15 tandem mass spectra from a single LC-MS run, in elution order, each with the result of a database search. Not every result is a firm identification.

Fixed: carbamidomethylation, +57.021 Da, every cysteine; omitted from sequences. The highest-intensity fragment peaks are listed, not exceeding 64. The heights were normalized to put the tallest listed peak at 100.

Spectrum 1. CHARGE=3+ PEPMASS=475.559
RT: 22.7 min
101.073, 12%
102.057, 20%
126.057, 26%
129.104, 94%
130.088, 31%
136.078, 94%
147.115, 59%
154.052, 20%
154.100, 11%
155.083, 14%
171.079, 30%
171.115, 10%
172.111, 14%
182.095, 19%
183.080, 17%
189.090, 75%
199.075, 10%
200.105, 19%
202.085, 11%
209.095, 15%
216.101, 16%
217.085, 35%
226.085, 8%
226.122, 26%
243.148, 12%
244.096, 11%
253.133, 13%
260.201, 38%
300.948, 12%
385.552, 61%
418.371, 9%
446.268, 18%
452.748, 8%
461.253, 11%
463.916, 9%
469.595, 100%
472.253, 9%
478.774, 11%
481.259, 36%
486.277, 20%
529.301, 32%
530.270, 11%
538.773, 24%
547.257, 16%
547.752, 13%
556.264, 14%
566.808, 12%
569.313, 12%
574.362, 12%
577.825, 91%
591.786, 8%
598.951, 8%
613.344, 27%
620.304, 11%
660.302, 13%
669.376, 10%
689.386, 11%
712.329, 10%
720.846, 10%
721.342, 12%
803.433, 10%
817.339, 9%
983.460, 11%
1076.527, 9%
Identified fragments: 147.115: y1 +K | 244.096: b2 +NE | 130.088: y1-NH3 | 547.257: y9-NH3 2+ | 226.085: b2-H2O | 216.101: a2 | 102.057: immonium E | 136.078: immonium Y
What it could be: {"NEAQSEYDANRK": "40%", "something else": "60%"}

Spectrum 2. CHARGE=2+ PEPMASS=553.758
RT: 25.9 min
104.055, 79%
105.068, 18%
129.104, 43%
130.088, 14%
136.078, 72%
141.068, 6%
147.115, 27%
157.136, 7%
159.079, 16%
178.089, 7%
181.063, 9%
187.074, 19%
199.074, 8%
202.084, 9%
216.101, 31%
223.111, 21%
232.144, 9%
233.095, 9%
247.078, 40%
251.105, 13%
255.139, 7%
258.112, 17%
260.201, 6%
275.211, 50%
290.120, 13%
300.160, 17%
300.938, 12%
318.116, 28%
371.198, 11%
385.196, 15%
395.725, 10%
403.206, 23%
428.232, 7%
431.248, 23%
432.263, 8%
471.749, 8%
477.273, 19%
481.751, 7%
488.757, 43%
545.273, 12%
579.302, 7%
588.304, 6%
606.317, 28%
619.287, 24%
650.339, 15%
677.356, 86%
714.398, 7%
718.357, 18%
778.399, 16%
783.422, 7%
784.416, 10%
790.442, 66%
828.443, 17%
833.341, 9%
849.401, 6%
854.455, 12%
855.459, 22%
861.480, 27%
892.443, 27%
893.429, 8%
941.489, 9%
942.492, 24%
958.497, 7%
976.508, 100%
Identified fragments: 232.144: y2 +GR | 403.206: y4 +NG | 619.287: y6 +SE | 718.357: y7 +V | 849.401: y8 +M | 187.074: b2 +GE | 258.112: b3 +A | 159.079: a2 | 104.055: immonium M
What it could be: {"GEAMVSENGGR": "99%"}
Modified residues: none | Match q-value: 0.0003 | Stretches of unproven order: G1-E2, S6-E7, N8-G9, G10-R11
Probably mixed in: SQNGAAM(ox)SIGR, charge 2, m/z 554.27; its peaks: 216.101: b2 | 432.263: y4 | 579.302: y5 | 650.339: y6 | 778.399: y8 | 892.443: y9

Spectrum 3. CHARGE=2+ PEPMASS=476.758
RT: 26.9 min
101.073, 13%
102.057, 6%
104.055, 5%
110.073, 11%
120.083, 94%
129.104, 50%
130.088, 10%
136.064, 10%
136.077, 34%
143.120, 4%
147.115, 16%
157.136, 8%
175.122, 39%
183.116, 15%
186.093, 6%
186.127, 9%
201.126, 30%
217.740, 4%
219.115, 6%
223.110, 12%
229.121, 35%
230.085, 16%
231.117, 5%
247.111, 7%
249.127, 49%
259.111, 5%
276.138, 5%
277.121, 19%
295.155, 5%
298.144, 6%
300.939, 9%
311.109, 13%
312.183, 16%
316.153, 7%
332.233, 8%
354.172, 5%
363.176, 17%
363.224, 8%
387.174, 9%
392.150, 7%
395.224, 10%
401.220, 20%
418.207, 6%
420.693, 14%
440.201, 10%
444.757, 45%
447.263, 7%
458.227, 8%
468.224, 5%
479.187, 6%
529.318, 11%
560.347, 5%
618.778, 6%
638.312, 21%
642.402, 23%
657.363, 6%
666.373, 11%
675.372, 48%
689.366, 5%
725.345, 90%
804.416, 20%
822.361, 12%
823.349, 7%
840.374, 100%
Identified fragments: 175.122: y1 +R | 401.220: y3 +PE | 529.318: y4 +K | 642.402: y5 +L | 395.224: y6 2+ +M(ox) | 311.109: b2 +YM(ox) | 363.224: y6-CH4SO 2+ | 247.111: b2-CH4SO | 444.757: precursor-CH4SO 2+ | 102.057: immonium E | 104.055: immonium M | 136.077: immonium Y
What it could be: {"YM(ox)LKPER": "90%"}
Modified residues: oxidation on M2 | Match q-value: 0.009 | Stretches of unproven order: P5-E6
Probably mixed in: IDSYYHR, charge 2, m/z 477.23; its peaks: 229.121: b2 | 312.183: y2 | 316.153: b3 | 638.312: y4 | 725.345: y5 | 840.374: y6

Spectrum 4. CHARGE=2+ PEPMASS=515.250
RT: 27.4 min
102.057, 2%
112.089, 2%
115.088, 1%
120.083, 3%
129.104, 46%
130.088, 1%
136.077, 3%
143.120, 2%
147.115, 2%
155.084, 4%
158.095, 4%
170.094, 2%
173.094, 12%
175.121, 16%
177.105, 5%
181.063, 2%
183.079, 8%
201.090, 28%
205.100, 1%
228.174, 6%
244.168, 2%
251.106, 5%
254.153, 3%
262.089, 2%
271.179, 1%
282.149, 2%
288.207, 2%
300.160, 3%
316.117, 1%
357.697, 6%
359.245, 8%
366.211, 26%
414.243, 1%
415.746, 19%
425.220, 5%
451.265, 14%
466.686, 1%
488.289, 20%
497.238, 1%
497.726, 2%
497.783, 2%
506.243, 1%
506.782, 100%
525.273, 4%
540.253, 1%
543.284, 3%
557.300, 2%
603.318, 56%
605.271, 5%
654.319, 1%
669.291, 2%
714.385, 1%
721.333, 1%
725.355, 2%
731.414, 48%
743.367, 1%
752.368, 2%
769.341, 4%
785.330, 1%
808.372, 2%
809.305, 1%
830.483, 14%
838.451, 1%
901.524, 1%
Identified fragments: 175.121: y1 +R | 425.220: y3 +YS | 540.253: y4 +D | 669.291: y5 +E | 205.100: b2 +GF | 605.271: b5 +RED | 158.095: y1-NH3 | 808.372: y6-NH3 | 177.105: a2 | 506.243: precursor-H2O 2+ | 102.057: immonium E | 112.089: immonium R-NH3 | 120.083: immonium F | 136.077: immonium Y
What it could be: {"GFREDYSR": "90%"}
Modified residues: none | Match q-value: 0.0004 | Stretches of unproven order: G1-F2, Y6-S7

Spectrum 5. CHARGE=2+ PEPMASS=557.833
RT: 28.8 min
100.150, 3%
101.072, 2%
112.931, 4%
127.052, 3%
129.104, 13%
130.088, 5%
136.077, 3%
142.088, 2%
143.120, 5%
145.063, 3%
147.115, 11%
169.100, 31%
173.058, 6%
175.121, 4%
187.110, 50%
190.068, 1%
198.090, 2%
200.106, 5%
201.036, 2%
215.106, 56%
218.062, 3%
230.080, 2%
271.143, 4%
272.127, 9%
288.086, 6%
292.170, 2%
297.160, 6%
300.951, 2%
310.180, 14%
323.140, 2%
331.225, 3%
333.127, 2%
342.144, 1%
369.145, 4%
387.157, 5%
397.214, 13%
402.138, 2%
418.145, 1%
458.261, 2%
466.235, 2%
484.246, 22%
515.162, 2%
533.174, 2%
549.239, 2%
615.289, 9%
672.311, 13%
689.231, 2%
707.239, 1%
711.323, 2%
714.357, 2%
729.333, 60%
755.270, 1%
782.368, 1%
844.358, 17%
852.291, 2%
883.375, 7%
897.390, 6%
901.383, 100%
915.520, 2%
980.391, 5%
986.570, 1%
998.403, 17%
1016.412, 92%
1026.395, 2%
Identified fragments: 147.115: y1 +K | 915.520: y8 | 458.261: y8 2+ | 986.570: y9 +A | 130.088: y1-NH3 | 101.072: immonium Q
What it could be: {"KAIQEVEVAK": "85%", "something else": "15%"}
Modified residues: none | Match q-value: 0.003 | Stretches of unproven order: I3-A9

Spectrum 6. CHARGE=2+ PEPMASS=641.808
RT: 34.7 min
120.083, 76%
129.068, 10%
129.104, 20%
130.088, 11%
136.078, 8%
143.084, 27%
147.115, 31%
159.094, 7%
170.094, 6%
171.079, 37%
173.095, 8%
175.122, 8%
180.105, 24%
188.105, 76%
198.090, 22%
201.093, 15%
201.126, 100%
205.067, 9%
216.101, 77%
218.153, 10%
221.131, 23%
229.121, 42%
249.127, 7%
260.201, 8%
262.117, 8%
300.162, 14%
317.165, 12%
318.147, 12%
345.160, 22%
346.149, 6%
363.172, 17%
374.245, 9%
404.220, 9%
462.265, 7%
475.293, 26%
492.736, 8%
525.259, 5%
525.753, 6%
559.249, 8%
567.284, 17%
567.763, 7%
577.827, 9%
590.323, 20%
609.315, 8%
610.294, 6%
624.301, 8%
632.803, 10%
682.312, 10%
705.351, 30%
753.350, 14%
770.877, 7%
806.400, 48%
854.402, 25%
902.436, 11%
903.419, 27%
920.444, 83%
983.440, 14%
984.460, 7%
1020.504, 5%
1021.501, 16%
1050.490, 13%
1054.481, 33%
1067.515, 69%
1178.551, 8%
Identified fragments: 147.115: y1 +K | 260.201: y2 +L | 374.245: y3 +N | 475.293: y4 +T | 590.323: y5 +D | 705.351: y6 +D | 806.400: y7 +T | 920.444: y8 +N | 1067.515: y9 +F | 216.101: b2 +NT | 363.172: b3 +F | 129.104: y1-H2O | 130.088: y1-NH3 | 902.436: y8-H2O | 903.419: y8-NH3 | 1050.490: y9-NH3 | 525.259: y9-H2O 2+ | 525.753: y9-NH3 2+ | 198.090: b2-H2O | 345.160: b3-H2O | 188.105: a2 | 632.803: precursor-H2O 2+ | 221.131: internal-TF-CO | 249.127: internal-TF | 120.083: immonium F
What it could be: {"NTFNTDDTNLK": "99%"}
Modified residues: none | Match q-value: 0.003 | Stretches of unproven order: N1-T2
Probably mixed in: DIAETADYGEAK, charge 2, m/z 641.80; its peaks: 218.153: y2 | 229.121: b2 | 300.162: b3 | 404.220: y4 | 567.284: y5 | 682.312: y6 | 753.350: y7 | 854.402: y8 | 983.440: y9 | 1054.481: y10

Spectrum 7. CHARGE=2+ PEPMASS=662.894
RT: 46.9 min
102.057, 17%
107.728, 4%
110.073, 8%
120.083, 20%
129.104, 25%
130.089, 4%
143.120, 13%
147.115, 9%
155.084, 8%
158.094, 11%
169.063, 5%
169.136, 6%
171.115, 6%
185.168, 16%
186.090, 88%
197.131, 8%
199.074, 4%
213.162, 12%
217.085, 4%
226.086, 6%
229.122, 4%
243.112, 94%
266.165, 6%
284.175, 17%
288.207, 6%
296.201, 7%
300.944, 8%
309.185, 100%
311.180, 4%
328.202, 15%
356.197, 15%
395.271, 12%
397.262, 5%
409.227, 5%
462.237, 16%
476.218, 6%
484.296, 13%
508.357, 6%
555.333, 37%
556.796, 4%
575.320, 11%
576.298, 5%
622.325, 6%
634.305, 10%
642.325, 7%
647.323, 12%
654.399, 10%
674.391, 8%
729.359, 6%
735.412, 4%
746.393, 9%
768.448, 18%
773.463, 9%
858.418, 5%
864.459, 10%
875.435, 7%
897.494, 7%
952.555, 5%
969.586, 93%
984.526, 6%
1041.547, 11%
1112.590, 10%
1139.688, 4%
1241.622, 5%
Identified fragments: 147.115: y1 +K | 462.237: y4 +SNN | 575.320: y5 +I | 674.391: y6 +V | 773.463: y7 +V | 969.586: y9 +PV | 1139.688: y11 +GI | 186.090: b2 +NA | 243.112: b3 +G | 356.197: b4 +I | 129.104: y1-H2O | 130.089: y1-NH3 | 952.555: y9-NH3 | 169.063: b2-NH3 | 226.086: b3-NH3 | 158.094: a2 | 328.202: a4 | 143.120: internal-GI-CO | 169.136: internal-PV-CO | 171.115: internal-GI | 185.168: internal-VI-CO | 197.131: internal-PV | 213.162: internal-VI | 296.201: internal-PVV | 395.271: internal-PVVV | 508.357: internal-PVVVI
What it could be: {"NAGIPVVVISNNK": "99%"}
Modified residues: none | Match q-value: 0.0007 | Stretches of unproven order: N1-A2, P5-V6, S10-N12

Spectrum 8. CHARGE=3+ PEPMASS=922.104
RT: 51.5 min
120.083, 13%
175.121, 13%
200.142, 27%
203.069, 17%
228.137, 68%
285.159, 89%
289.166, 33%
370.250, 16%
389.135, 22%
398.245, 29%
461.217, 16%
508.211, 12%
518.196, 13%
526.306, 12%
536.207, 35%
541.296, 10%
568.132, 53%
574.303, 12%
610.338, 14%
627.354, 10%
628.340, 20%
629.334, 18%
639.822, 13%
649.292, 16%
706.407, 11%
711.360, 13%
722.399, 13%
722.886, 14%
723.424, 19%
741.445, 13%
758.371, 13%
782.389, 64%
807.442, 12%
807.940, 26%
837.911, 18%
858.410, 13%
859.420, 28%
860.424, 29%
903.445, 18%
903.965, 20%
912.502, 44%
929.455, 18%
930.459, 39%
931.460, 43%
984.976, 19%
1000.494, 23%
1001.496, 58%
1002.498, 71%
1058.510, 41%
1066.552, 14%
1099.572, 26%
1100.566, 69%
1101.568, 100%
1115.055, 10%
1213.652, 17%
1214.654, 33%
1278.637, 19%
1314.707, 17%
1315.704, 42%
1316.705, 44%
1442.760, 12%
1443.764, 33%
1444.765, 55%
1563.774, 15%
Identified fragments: 175.121: y1 +R | 289.166: y2 +N | 461.217: y4 +GD | 574.303: y5 +L | 711.360: y6 +H | 1066.552: y10 | 1278.637: y12 +PD | 639.822: y12 2+ | 1563.774: y15 +PTS | 782.389: y15 2+ | 903.445: y17 2+ +NQ | 984.976: y18 2+ +Y | 1058.510: y19 2+ +F | 1115.055: y20 2+ +I | 203.069: b2 +SD | 389.135: b4 +AD | 536.207: b5 +F | 649.292: b6 +I | 837.911: y16-NH3 2+ | 518.196: b5-H2O | 508.211: a5 | 228.137: internal-GAV | 120.083: immonium F
What it could be: {"SDADFIFYNQPTSPDGAVQHLGDNR": "99%"}
Modified residues: none | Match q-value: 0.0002 | Stretches of unproven order: S1-D2, A3-D4, N9-Q10, P11-S13, P14-D15, G16-Q19, G22-D23

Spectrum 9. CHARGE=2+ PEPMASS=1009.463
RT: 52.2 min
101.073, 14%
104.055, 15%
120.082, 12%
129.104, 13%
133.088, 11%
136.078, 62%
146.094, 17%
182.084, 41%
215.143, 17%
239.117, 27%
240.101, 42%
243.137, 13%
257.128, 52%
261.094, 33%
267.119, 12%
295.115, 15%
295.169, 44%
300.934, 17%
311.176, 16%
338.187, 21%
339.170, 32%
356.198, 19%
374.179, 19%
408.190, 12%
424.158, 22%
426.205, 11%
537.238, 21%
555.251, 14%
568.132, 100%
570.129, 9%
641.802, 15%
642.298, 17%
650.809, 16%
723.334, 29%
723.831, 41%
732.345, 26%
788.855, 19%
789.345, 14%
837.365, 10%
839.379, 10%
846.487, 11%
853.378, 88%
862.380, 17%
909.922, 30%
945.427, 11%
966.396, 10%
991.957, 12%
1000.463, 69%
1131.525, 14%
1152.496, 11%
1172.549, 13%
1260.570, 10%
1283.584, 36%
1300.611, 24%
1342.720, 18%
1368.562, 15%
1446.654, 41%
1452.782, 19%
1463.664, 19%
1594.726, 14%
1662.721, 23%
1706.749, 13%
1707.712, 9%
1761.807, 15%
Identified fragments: 182.084: y1 +Y | 295.169: y2 +L | 555.251: y4 +ME | 1131.525: y8 | 1260.570: y9 +E | 1446.654: y10 +W | 723.831: y10 2+ | 1662.721: y12 +SE | 1761.807: y13 +V | 945.427: y14 2+ +Q | 257.128: b2 +QQ | 356.198: b3 +V | 1172.549: b9 | 1300.611: b10 +Q | 650.809: b10 2+ | 1463.664: b11 +Y | 732.345: b11 2+ | 1594.726: b12 +M | 862.380: b13 2+ +E | 537.238: y4-H2O | 239.117: b2-H2O | 240.101: b2-NH3 | 338.187: b3-H2O | 339.170: b3-NH3 | 426.205: b4-NH3 | 1283.584: b10-NH3 | 641.802: b10-H2O 2+ | 642.298: b10-NH3 2+ | 723.334: b11-H2O 2+ | 788.855: b12-H2O 2+ | 789.345: b12-NH3 2+ | 1706.749: b13-NH3 | 853.378: b13-H2O 2+ | 909.922: b14-H2O 2+ | 101.073: a1 | 1000.463: precursor-H2O 2+ | 215.143: internal-EL-CO | 243.137: internal-EL | 261.094: internal-ME | 267.119: internal-YM-CO | 295.115: internal-YM | 374.179: internal-MEL | 424.158: internal-YME | 104.055: immonium M | 136.078: immonium Y
What it could be: {"QQVSEWEREQYMELY": "99%"}
Modified residues: none | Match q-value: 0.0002 | Stretches of unproven order: S4-E5, R8-E9

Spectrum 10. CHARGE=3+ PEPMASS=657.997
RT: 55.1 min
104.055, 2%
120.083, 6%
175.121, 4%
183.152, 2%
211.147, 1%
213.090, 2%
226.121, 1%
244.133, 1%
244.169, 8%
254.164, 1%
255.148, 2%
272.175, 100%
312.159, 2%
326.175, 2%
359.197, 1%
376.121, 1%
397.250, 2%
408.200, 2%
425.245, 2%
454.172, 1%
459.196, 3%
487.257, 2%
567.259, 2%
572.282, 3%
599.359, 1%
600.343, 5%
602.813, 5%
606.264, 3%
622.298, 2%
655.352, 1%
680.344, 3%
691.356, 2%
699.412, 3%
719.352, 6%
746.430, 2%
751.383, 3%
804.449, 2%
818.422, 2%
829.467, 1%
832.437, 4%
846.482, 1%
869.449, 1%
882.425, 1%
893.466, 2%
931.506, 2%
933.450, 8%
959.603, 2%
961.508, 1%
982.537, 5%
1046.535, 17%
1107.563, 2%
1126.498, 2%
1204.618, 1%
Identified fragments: 244.169: y2 +PK | 359.197: y3 +D | 487.257: y4 +Q | 244.133: y4 2+ | 600.343: y5 +I | 699.412: y6 +V | 846.482: y7 +F | 961.508: y8 +D | 454.172: b4 | 567.259: b5 +L | 680.344: b6 +I | 751.383: b7 +A | 882.425: b8 +M | 1126.498: b10 +ED | 104.055: immonium M | 120.083: immonium F
What it could be: {"NSHDLIAMEDFVIQDPK": "99%"}
Modified residues: none | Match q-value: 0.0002 | Stretches of unproven order: N1-D4, P16-K17

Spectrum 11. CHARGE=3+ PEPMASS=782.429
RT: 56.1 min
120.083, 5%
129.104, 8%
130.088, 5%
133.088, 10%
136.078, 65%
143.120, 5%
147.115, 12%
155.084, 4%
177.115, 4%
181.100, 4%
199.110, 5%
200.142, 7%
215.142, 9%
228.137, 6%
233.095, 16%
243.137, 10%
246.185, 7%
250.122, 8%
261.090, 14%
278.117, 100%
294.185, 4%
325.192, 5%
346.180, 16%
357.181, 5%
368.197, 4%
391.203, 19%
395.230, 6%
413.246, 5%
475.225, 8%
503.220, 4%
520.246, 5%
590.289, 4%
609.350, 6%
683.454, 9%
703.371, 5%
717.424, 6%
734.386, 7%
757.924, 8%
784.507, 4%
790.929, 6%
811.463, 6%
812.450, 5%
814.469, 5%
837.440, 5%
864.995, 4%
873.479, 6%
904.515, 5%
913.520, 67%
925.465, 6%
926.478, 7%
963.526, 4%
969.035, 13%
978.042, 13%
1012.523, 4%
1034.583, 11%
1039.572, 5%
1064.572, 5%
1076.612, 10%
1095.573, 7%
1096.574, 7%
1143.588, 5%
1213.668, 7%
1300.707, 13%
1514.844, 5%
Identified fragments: 147.115: y1 +K | 246.185: y2 +V | 683.454: y6 | 784.507: y7 +T | 1076.612: y9 +YE | 1213.668: y10 +H | 1300.707: y11 +S | 1514.844: y13 +TI | 757.924: y13 2+ | 814.469: y14 2+ +I | 864.995: y15 2+ +T | 913.520: y16 2+ +P | 978.042: y17 2+ +E | 1034.583: y18 2+ +I | 278.117: b2 +YN | 391.203: b3 +I | 520.246: b4 +E | 129.104: y1-H2O | 130.088: y1-NH3 | 904.515: y16-H2O 2+ | 969.035: y17-H2O 2+ | 261.090: b2-NH3 | 503.220: b4-NH3 | 250.122: a2 | 181.100: internal-PT-H2O | 199.110: internal-PT | 200.142: internal-NI-CO | 215.142: internal-TI | 228.137: internal-NI | 243.137: internal-IE | 325.192: internal-PLN | 357.181: internal-NIE | 413.246: internal-PTIT | 136.078: immonium Y
What it could be: {"YNIEPTITISHYETPLNLVK": "99%"}
Modified residues: none | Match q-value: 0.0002 | Stretches of unproven order: Y1-N2, T8-I9, Y12-E13, P15-L18

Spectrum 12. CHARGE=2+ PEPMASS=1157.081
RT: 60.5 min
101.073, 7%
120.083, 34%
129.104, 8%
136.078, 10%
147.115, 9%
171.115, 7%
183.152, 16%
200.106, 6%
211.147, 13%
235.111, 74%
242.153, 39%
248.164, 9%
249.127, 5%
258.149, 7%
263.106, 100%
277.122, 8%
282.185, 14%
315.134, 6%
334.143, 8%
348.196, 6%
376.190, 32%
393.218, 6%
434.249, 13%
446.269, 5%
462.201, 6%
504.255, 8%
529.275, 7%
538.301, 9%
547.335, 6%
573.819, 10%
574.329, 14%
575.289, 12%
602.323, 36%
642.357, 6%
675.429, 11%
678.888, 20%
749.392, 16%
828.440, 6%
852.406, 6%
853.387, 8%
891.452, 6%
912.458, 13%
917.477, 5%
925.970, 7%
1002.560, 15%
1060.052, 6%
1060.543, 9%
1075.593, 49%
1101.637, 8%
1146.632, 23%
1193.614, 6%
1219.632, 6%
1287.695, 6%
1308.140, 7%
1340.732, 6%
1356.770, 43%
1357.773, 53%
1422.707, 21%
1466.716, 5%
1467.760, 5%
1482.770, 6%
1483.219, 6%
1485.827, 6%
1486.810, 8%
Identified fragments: 147.115: y1 +K | 602.323: y6 | 749.392: y7 +F | 912.458: y8 +Y | 1422.707: y13 | 171.115: b2 +GL | 258.149: b3 +S | 891.452: b9 | 129.104: y1-H2O | 120.083: immonium F | 136.078: immonium Y
What it could be: {"GLSMAGLNFPENAVYFPEATGK": "90%"}
Modified residues: none | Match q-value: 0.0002 | Stretches of unproven order: G1-L2, M4-F9, P10-V14, P17-G21
Probably mixed in: DFIQANYTEYTGDDSFLEPIAPSTDKLWTK, charge 3, m/z 1155.90; its peaks: 248.164: y2 | 263.106: b2 | 376.190: b3 | 434.249: y3 | 504.255: b4 | 547.335: y4 | 575.289: b5 | 675.429: y5 | 852.406: b7 | 1075.593: y9 | 1146.632: y10 | 1356.770: y12

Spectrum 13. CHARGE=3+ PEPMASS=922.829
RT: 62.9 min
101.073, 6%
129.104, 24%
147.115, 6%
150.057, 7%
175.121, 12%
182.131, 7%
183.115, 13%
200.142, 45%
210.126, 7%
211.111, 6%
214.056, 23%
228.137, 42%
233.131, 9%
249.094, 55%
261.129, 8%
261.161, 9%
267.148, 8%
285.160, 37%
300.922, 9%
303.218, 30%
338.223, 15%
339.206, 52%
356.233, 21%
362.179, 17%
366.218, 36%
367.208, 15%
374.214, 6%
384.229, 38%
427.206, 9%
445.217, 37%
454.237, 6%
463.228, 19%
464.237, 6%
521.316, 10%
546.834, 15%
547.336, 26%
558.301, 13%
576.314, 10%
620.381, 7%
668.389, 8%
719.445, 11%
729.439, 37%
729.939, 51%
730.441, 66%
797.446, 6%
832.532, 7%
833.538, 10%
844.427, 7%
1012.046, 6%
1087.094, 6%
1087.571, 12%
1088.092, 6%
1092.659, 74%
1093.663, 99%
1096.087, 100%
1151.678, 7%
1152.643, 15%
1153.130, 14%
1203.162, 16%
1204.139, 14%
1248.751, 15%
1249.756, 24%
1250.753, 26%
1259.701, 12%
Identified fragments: 175.121: y1 +R | 303.218: y2 +K | 668.389: y5 +HLD | 1151.678: y9 | 1012.046: y17 2+ | 1096.087: y19 2+ +PA | 1203.162: y21 2+ +TL | 1259.701: y22 2+ +I | 249.094: b2 +TM(ox) | 362.179: b3 +I | 463.228: b4 +T | 576.314: b5 +L | 1087.571: y19-NH3 2+ | 445.217: b4-H2O | 558.301: b5-H2O | 339.206: internal-LPAG | 454.237: internal-PAGID | 101.073: immonium Q
What it could be: {"TM(ox)ITLPAGIDQETLDQIIEHLDKR": "90%"}
Modified residues: oxidation on M2 | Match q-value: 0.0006 | Stretches of unproven order: T1-M2, P6-A7, G8-D15, Q16-E19, H20-D22

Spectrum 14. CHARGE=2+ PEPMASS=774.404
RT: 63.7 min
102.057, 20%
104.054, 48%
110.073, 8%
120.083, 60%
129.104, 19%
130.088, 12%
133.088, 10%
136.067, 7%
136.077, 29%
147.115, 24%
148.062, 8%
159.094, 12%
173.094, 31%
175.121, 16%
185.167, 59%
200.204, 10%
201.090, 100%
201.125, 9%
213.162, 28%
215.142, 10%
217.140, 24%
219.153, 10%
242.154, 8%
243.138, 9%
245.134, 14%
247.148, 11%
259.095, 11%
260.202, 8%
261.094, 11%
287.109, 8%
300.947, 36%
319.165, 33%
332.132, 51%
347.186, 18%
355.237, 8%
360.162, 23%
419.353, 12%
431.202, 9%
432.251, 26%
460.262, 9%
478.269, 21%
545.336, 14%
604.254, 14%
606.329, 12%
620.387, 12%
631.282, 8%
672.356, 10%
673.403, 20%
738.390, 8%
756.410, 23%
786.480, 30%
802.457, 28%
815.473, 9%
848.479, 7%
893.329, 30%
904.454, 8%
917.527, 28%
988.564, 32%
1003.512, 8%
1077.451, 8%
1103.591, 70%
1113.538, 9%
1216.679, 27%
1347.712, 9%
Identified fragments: 147.115: y1 +K | 319.165: y3 +GD | 432.251: y4 +I | 545.336: y5 +I | 673.403: y6 +Q | 786.480: y7 +I | 917.527: y8 +M | 988.564: y9 +A | 1103.591: y10 +D | 1216.679: y11 +L | 1347.712: y12 +M | 201.090: b2 +AE | 332.132: b3 +M | 631.282: b6 +LDA | 129.104: y1-H2O | 130.088: y1-NH3 | 173.094: a2 | 217.140: internal-ML-CO | 242.154: internal-IQ | 245.134: internal-ML | 261.094: internal-EM | 355.237: internal-IQI | 360.162: internal-MLD | 431.202: internal-MLDA | 102.057: immonium E | 104.054: immonium M
What it could be: {"AEMLDAMIQIIGDK": "99%"}
Modified residues: none | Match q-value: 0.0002 | Stretches of unproven order: A1-E2, G12-D13

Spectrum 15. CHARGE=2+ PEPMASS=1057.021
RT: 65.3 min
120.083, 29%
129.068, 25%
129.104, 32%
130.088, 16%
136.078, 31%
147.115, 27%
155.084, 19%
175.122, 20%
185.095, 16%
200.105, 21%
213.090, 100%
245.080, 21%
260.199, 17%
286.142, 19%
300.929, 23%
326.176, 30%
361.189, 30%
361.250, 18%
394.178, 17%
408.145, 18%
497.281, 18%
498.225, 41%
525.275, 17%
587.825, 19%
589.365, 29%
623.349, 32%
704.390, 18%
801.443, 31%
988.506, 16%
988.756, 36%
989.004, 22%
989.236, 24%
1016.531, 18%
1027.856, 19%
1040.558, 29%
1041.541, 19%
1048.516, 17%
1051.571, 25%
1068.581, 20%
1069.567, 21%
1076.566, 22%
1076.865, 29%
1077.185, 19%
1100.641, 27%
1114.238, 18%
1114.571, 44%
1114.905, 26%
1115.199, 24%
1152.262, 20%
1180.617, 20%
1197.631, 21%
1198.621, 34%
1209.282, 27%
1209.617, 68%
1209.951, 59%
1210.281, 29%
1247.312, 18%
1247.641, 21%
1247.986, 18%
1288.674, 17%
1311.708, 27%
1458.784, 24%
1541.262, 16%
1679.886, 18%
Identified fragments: 175.122: y1 +R | 361.189: y3 +GE | 704.390: y6 +MLV | 1068.581: y9 +NHL | 1197.631: y10 +E | 245.080: b2 +ED | 408.145: b3 +Y | 1048.516: precursor-NH3 2+ | 120.083: immonium F | 136.078: immonium Y
What it could be: {"EDYFTFIENHLMLVGER": "90%"}
Modified residues: none | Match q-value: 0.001 | Stretches of unproven order: E1-D2, F4-I7, N9-L11, M12-V14, G15-E16

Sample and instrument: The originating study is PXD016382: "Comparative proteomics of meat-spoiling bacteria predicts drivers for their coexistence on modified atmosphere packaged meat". Proteins were subjected to digestion with trypsin. Setup: Q Exactive HF-X, HCD.